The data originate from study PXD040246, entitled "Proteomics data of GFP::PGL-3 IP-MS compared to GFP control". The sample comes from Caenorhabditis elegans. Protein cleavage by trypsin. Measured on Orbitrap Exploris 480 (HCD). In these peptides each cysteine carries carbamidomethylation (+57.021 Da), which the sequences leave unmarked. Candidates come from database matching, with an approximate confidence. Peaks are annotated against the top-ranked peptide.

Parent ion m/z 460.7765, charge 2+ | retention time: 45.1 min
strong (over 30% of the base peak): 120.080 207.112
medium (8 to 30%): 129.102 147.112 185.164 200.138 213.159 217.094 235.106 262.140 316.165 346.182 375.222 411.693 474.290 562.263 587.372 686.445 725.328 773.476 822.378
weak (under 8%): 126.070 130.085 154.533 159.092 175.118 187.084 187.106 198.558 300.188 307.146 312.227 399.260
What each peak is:
ion	m/z
y1 +K	147.112
y2 +D	262.140
y3 +L	375.222
y4 +V	474.290
y5 +L	587.372
y6 +V	686.445
y7 +S	773.476
b2 +FS	235.106
y1-H2O	129.102
y1-NH3	130.085
b2-H2O	217.094
b3-H2O	316.165
a2	207.112
internal-VL-CO	185.164
internal-SV	187.106
internal-VL	213.159
internal-SVL	300.188
internal-VLV	312.227
internal-SVLV	399.260
Imm-F	120.080
Top candidate: FSVLVLDK - near certain
Modifications: none
Calculated mass: 919.5379 Da
Matched intensity: 78%
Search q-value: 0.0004
Taxon: Caenorhabditis elegans